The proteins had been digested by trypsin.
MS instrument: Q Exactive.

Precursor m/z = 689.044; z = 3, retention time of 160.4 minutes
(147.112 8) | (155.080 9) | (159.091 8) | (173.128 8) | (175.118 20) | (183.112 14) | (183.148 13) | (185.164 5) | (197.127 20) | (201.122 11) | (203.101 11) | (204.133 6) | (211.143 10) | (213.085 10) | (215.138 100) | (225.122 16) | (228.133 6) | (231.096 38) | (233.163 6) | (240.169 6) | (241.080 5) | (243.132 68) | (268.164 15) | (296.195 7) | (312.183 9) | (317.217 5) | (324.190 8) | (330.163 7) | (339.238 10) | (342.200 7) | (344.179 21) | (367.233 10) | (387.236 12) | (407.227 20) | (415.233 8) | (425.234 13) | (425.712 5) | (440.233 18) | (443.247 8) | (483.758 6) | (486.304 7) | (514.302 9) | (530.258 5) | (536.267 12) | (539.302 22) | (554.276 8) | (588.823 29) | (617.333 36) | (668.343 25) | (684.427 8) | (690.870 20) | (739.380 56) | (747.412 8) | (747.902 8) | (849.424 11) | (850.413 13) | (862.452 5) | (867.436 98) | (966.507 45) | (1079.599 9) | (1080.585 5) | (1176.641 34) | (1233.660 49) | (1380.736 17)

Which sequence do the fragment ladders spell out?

The precursor ion (m/z 689.044, charge 3+) has a neutral mass of 2064.110 Da.

y series from the C-terminal end, starting value H2O + H+ (19.018):
y1 175.118: +156.100 = R
y3 440.233: +265.115 = a gap consistent with H + Q
y4 539.302: +99.069 = V
y5 668.343: +129.041 = E
y6 739.380: +71.037 = A
y7 867.436: +128.056 = Q
y8 966.507: +99.071 = V
y9 1079.599: +113.092 = L/I
y10 1176.641: +97.042 = P
y11 1233.660: +57.019 = G
y12 1380.736: +147.076 = F
From: last y ion; to: whole peptide (MH+); difference: 684.38 = an unread stretch

b ladder, starting at 1.007 for a proton, read from the N-terminus:
b2 243.132: +242.125 = a gap consistent with E + L/I, or K + N
b3 342.200: +99.068 = V
b4 443.247: +101.047 = T

Given the precursor mass, the b ion at 443.247 and the y ion at 1380.736 break bonds that are 242.14 apart: a gap consistent with E + L/I, or K + N

From these steps alone: [242.125 Da]VT[242.14 Da]FGPLVQAEV[265.115 Da]R. Read L as L or I.

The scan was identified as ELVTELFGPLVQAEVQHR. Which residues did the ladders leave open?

242.125 = EL (calculated 242.127)
242.14 = EL (calculated 242.127)
265.115 = QH (calculated 265.117)
Total: 2064.100 Da calculated, 2064.110 Da from the precursor.

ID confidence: 99%
Annotation: 175.118 [y1], 440.233 [y3], 539.302 [y4], 668.343 [y5], 739.380 [y6], 867.436 [y7], 966.507 [y8], 483.758 [y8(2+)], 1079.599 [y9], 1176.641 [y10], 588.823 [y10(2+)], 1233.660 [y11], 617.333 [y11(2+)], 1380.736 [y12], 690.870 [y12(2+)], 747.412 [y13(2+)], 862.452 [y15(2+)], 243.132 [b2], 342.200 [b3], 443.247 [b4], 849.424 [y7-H2O], 850.413 [y7-NH3], 425.712 [y7-NH3(2+)], 225.122 [b2-H2O], 324.190 [b3-H2O], 425.234 [b4-H2O], 554.276 [b5-H2O], 215.138 [a2], 155.080 [int GP], 173.128 [int VT-CO], 183.112 [int VT-H2O], 183.148 [int PL-CO], 201.122 [int VT], 203.101 [int TE-CO], 211.143 [int PL], 213.085 [int TE-H2O], 228.133 [int VQ], 231.096 [int TE], 268.164 [int GPL], 330.163 [int VTE], 344.179 [int TEL], 367.233 [int GPLV], 415.233 [int LFGP]